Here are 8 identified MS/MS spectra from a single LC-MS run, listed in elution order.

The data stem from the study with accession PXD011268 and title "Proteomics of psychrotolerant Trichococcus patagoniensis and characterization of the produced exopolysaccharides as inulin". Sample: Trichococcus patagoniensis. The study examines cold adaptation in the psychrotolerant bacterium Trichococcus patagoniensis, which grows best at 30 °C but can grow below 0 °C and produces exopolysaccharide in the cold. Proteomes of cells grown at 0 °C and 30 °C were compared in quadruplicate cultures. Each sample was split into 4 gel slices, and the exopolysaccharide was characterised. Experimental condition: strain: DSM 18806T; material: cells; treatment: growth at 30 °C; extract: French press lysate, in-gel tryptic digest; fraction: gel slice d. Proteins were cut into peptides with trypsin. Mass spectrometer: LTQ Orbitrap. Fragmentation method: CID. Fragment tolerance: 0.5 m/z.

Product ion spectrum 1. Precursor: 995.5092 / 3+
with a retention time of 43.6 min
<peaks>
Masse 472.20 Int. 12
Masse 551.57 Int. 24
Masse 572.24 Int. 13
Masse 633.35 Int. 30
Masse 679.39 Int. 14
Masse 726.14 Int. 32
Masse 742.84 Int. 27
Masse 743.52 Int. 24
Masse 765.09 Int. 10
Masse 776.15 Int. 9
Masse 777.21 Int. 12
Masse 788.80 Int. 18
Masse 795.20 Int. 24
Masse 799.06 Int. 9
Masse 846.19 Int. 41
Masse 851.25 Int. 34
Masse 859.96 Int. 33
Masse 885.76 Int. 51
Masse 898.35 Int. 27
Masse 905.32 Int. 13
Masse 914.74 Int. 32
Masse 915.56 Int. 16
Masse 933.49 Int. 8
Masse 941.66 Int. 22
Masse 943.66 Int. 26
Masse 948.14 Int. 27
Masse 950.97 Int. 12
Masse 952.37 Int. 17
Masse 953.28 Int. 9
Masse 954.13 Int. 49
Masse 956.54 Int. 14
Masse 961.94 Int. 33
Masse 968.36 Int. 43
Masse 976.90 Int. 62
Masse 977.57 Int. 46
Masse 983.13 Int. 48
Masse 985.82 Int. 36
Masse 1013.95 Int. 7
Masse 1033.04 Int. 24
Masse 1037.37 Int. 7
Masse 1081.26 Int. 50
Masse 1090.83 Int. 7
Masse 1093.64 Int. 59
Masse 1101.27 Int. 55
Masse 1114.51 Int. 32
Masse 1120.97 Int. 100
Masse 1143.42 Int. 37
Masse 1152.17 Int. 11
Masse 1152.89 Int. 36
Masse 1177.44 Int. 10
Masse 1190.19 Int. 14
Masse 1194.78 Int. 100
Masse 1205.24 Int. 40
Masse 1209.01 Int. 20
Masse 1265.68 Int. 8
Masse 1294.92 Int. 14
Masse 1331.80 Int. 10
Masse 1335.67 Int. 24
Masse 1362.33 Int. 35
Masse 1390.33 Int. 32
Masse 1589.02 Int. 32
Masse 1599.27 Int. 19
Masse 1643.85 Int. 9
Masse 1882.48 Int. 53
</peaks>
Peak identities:
  795.20 y14²⁺
  859.96 y15²⁺
  941.66 b18²⁺
  952.37 y17²⁺
  968.36 b10
  1081.26 b11
  1101.27 y10
  1120.97 y21²⁺
  1177.44 y22²⁺ or b12-NH3
  1265.68 b13
  1362.33 b26²⁺
Best candidate: SGENEILPGAIIAEPEVYPSM[+15.9949]QPGDIIK as its M+1 isotope (prob. 85%)
Chemical formula: C132H211N31O45S | Protein match: PTS system glucitol/sorbitol-specific IIA component (C8U37_11150, A0A2T5IJG1) | Protein's organism: Trichococcus patagoniensis | Measured neutral mass: 2983.506 Da (M+1 peak)

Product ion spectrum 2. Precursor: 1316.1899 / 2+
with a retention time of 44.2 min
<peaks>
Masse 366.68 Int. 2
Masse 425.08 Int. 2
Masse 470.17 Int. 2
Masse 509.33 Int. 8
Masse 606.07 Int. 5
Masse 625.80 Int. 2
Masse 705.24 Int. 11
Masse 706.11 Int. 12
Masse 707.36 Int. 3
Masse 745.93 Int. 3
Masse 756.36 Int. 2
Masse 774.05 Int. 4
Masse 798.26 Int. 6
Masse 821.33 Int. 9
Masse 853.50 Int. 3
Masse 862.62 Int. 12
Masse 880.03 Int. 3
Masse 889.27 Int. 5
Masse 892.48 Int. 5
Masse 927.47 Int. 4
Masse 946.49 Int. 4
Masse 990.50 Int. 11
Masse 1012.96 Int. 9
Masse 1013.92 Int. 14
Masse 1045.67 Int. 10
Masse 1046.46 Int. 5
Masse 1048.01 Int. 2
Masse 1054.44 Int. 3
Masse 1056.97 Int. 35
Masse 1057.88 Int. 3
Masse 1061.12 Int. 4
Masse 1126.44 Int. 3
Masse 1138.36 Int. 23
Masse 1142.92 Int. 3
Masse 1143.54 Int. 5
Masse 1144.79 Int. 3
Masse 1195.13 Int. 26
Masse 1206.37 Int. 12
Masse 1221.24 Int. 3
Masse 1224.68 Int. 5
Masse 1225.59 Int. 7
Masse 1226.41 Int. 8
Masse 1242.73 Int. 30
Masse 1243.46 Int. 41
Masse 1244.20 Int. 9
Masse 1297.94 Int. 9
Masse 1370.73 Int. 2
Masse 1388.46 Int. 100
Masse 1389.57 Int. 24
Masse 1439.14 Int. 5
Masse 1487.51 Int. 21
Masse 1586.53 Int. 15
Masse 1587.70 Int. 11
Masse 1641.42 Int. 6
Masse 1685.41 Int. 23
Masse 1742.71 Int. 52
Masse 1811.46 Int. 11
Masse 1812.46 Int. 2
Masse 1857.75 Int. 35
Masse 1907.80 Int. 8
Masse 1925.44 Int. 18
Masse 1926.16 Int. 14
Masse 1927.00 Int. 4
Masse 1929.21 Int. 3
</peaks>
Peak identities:
  606.07 b5
  705.24 y6
  756.36 b7-H2O
  774.05 b7
  889.27 b8
  946.49 b9
  990.50 y9
  1013.92 y20²⁺
  1048.01 y21-H2O²⁺
  1056.97 y21²⁺
  1126.44 b11-H2O
  1138.36 y22²⁺
  1195.13 y23²⁺
  1225.59 b12-H2O
  1226.41 b12-NH3
  1242.73 y24-H2O²⁺
  1243.46 b12
  1370.73 y13-H2O
  1388.46 y13
  1389.57 y13 M+1
  1487.51 y14
  1586.53 y15
  1587.70 y15 M+1
  1742.71 y17
  1811.46 b18
  1812.46 b18 M+1
  1857.75 y18
Best candidate: EILYSPAN[+0.9840]GVVVPVSDVADPVFSQK (prob. 98%)
Chemical formula: C120H187N27O39 | Precursor error: +6.6 ppm | Protein match: PTS system glucose-specific IIA component (C8U37_105127, A0A2T5IN44) | Protein's organism: Trichococcus patagoniensis | Measured neutral mass: 2630.365 Da

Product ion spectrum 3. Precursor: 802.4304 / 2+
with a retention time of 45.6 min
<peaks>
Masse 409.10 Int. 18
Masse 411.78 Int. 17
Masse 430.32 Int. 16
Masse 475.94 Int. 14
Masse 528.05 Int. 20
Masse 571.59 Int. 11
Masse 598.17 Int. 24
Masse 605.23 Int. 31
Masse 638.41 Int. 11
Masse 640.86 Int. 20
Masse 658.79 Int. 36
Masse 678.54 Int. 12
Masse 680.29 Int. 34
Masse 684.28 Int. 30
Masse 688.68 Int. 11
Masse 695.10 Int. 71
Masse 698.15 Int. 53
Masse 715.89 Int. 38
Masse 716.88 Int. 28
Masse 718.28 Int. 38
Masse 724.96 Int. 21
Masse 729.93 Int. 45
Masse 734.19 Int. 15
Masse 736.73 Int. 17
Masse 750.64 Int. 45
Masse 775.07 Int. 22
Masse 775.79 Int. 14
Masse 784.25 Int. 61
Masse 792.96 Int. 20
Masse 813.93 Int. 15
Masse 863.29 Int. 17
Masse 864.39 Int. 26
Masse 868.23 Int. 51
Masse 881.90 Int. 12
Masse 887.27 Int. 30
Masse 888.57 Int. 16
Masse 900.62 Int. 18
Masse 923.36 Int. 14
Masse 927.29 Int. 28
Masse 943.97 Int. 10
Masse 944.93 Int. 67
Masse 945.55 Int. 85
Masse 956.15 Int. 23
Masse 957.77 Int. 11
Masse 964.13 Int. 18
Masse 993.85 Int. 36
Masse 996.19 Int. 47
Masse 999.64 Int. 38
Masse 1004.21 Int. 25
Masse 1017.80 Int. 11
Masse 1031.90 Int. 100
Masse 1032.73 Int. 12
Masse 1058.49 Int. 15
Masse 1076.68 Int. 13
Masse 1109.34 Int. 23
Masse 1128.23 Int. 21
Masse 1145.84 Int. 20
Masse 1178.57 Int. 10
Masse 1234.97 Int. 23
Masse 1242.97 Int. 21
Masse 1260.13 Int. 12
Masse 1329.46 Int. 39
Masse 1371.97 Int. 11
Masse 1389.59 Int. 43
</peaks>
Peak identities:
  475.94 y4
  605.23 y5
  698.15 b7-H2O
  718.28 y6
  888.57 y8
  945.55 y9
  999.64 b10
  1389.59 y13
Best candidate: ITEDLSGGILQ[+0.9840]DLTK (prob. 95%)
Chemical formula: C69H118N16O27 | Precursor error: +6.9 ppm | Protein match: PTS system IID component (Man family) (C8U37_10883, A0A2T5IL09) | Protein's organism: Trichococcus patagoniensis | Measured neutral mass: 1602.846 Da

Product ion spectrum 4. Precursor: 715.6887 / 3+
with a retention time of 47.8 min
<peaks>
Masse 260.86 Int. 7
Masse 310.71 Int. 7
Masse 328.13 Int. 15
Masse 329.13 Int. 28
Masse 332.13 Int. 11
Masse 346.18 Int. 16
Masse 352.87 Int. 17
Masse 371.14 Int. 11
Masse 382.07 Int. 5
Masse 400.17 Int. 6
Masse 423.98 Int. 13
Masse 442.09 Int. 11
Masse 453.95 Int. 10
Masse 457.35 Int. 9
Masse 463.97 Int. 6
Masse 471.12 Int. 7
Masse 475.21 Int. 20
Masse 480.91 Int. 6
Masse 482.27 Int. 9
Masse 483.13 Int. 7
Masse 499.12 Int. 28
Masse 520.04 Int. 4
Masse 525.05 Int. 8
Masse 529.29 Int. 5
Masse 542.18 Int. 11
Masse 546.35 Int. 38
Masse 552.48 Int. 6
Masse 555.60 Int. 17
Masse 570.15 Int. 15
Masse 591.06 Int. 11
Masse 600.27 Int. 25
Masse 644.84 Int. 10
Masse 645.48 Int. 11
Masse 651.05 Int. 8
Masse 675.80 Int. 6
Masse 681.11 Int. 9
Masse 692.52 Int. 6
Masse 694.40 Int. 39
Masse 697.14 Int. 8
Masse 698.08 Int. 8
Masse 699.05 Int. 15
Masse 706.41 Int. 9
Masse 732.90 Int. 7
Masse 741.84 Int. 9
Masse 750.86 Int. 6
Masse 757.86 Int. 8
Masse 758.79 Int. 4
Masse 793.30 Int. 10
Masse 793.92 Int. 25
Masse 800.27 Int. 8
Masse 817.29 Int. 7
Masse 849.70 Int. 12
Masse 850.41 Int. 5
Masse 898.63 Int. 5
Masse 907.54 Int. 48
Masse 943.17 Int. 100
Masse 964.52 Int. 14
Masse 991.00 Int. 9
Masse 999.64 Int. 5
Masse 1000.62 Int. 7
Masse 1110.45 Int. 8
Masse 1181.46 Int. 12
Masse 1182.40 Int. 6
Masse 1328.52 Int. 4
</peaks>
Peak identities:
  328.13 y3-H2O
  329.13 y3-NH3
  332.13 b3
  346.18 y3
  475.21 y4
  529.29 y5-NH3
  542.18 b5-H2O
  546.35 y5
  555.60 b11²⁺
  645.48 y6
  706.41 b14-H2O²⁺
  741.84 b15-H2O²⁺
  750.86 b15²⁺
  757.86 y15²⁺
  793.30 y16²⁺
  817.29 y8
  850.41 y17²⁺
  907.54 y18²⁺
  943.17 y19²⁺
  964.52 y9
  999.64 y20²⁺
  1110.45 b11
  1181.46 b12
  1182.40 b12 M+1
  1328.52 b13
Best candidate: M[+15.9949]LADLAVTDAAAFTAVAEQAK, carrying a sodium ion in place of a proton (+21.982 Da) at an undetermined site (prob. 90%)
Protein match: Large ribosomal subunit protein bL20 (rplT, A0A2T5IQY7) | Protein's organism: Trichococcus patagoniensis | Measured neutral mass: 2144.044 Da

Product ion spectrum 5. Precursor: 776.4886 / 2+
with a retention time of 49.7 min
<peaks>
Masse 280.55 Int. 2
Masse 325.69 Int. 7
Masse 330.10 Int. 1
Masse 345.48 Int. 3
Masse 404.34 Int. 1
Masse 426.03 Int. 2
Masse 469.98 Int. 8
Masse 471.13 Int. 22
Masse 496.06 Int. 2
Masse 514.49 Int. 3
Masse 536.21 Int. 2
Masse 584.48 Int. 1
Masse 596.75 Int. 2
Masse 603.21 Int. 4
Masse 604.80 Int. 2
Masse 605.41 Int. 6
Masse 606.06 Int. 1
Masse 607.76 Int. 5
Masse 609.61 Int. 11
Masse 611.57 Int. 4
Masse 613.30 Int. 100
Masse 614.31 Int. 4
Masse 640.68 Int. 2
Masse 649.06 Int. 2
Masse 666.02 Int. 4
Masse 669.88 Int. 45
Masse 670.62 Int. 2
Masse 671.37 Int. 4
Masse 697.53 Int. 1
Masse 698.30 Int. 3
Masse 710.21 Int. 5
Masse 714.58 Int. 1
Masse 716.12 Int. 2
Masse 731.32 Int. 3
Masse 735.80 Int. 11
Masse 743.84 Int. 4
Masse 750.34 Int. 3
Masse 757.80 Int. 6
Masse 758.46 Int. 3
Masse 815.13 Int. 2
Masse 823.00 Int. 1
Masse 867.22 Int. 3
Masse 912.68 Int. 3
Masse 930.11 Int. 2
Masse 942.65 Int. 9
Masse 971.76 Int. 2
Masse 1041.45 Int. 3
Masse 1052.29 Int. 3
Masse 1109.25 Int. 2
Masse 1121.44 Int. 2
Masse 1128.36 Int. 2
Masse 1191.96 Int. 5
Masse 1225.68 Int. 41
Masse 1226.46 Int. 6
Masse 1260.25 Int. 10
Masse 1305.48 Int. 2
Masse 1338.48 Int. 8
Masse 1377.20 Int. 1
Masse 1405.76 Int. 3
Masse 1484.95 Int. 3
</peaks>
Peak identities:
  609.61 b6
  613.30 y12²⁺
  669.88 y13²⁺
  942.65 y9
  1041.45 y10
  1225.68 y12
  1338.48 y13
Best candidate: IVLPSVGNEVIALVK as its M+1 isotope (prob. 99%)
Chemical formula: C72H127N17O20 | Protein match: Amino acid ABC transporter membrane protein (PAAT family) (C8U37_101159, A0A2T5IR68) | Protein's organism: Trichococcus patagoniensis | Measured neutral mass: 1550.963 Da (M+1 peak)

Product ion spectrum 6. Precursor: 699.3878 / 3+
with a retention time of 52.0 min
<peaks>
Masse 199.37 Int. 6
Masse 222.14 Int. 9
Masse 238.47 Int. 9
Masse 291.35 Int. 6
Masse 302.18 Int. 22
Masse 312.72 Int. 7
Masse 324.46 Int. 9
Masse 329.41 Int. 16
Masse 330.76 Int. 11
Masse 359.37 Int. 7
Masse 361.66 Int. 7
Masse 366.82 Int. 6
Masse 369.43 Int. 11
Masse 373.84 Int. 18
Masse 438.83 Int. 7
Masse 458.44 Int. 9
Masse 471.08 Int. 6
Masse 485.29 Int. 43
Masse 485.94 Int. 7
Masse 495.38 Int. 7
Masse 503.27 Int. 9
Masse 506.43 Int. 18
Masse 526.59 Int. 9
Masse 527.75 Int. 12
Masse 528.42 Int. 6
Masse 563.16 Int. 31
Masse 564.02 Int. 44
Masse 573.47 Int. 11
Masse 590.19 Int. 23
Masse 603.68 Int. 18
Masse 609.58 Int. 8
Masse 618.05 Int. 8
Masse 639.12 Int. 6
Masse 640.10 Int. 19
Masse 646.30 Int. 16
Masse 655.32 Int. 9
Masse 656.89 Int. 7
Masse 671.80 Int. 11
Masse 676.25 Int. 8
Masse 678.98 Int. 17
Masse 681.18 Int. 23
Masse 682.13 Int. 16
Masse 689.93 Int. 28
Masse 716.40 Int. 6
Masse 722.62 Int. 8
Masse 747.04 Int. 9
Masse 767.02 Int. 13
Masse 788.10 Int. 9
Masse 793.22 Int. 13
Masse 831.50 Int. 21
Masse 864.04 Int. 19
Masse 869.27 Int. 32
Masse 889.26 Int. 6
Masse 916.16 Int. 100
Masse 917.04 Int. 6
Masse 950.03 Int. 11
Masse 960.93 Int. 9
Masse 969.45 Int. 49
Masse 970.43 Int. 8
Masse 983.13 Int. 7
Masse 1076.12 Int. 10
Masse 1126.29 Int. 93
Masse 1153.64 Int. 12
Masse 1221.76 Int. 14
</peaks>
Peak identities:
  302.18 y5²⁺
  373.84 b3
  485.29 y9²⁺
  564.02 b10²⁺
  590.19 y11²⁺
  618.05 b5
  681.18 b13-H2O²⁺
  716.40 y6
  747.04 b14²⁺
  788.10 b7
  869.27 b16²⁺
  916.16 b8
  917.04 b8 M+1
  960.93 b18²⁺
  969.45 y9
  970.43 y9 M+1
  1126.29 b10
Best candidate: LMEEDGLQPIPGVIPFIAR as its M+1 isotope (prob. 99%)
Chemical formula: C96H155N23O27S | Protein match: HAD superfamily hydrolase (TIGR01509 family)/HAD superfamily hydrolase (TIGR01549 family) (C8U37_13210, A0A2T5I8A0) | Protein's organism: Trichococcus patagoniensis | Measured neutral mass: 2095.142 Da (M+1 peak)

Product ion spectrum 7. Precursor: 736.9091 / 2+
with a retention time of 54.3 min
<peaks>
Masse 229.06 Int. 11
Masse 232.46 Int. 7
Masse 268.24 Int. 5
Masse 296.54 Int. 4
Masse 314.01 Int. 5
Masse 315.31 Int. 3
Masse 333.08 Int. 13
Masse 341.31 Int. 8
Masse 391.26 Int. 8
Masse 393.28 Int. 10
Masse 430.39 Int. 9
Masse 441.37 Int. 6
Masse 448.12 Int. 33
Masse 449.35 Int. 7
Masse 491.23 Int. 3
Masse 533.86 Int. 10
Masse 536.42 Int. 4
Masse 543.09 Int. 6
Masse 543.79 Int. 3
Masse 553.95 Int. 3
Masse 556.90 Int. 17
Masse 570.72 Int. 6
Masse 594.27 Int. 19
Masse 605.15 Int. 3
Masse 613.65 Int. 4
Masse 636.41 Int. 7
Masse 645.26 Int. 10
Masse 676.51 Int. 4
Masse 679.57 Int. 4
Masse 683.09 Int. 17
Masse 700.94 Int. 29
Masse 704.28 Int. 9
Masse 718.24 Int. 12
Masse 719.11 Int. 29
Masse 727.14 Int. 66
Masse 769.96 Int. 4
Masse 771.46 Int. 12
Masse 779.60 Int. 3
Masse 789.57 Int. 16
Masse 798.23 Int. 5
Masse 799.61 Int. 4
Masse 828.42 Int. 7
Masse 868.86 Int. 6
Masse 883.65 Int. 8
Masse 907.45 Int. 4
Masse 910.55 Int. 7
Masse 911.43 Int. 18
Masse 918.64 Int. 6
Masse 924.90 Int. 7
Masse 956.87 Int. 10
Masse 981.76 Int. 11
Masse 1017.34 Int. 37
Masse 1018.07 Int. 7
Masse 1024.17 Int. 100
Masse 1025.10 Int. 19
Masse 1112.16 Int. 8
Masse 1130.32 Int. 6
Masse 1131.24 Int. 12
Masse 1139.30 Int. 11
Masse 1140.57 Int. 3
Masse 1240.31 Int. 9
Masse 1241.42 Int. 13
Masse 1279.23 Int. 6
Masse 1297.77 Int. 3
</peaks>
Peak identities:
  229.06 b2
  314.01 a3
  333.08 y3
  448.12 y4
  536.42 b5-H2O
  543.09 y5-H2O
  556.90 y10-H2O²⁺
  683.09 b6
  727.14 precursor-H2O²⁺
  771.46 y7-H2O
  798.23 b7
  911.43 b8
  1017.34 y9
  1024.17 b9
  1025.10 b9 M+1
  1139.30 b10
  1297.77 b12
Best candidate: DLLIVEDIIDTGR as its M+1 isotope (prob. 99%)
Chemical formula: C64H110N16O23 | Protein match: Hypoxanthine phosphoribosyltransferase (C8U37_10339, A0A2T5IP94) | Protein's organism: Trichococcus patagoniensis | Measured neutral mass: 1471.804 Da (M+1 peak)

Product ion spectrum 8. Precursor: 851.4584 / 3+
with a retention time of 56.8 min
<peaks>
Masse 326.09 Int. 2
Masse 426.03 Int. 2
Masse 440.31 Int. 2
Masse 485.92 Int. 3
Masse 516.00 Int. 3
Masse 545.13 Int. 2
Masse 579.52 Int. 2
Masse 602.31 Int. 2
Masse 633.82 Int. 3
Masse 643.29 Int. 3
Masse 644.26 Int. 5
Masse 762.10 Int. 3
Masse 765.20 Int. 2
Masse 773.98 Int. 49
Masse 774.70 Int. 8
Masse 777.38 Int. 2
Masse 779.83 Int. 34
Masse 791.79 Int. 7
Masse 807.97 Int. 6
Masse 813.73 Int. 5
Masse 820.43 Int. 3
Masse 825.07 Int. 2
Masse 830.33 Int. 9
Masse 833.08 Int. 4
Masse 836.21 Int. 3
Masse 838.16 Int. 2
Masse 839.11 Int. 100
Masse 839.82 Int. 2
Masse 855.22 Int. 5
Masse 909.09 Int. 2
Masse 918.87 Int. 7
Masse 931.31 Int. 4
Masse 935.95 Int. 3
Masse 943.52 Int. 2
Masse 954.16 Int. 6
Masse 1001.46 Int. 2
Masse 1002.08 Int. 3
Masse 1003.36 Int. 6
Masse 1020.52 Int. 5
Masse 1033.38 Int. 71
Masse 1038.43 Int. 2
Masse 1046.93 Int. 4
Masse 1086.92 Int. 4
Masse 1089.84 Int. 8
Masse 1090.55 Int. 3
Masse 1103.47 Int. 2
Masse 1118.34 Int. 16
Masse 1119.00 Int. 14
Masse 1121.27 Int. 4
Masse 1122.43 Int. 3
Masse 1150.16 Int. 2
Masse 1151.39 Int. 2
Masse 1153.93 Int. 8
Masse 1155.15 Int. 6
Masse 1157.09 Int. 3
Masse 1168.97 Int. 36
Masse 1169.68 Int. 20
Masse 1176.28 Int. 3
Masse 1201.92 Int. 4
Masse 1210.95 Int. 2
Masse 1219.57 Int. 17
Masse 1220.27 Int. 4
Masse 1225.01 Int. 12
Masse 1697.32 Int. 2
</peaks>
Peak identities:
  773.98 y20-H2O³⁺
  779.83 y20³⁺
  909.09 b16-H2O²⁺
  931.31 b9
  1033.38 y17²⁺
  1118.34 y19²⁺
  1168.97 y20²⁺
  1219.57 y21²⁺
Best candidate: ITTGINDSELLELC[+57.0215]KFFNIVPK as its M+1 isotope (prob. 85%)
Chemical formula: C116H187N27O35S | Protein match: L-rhamnulose 1-phosphate aldolase (C8U37_110109, A0A2T5IK56) | Protein's organism: Trichococcus patagoniensis | Measured neutral mass: 2551.353 Da (M+1 peak)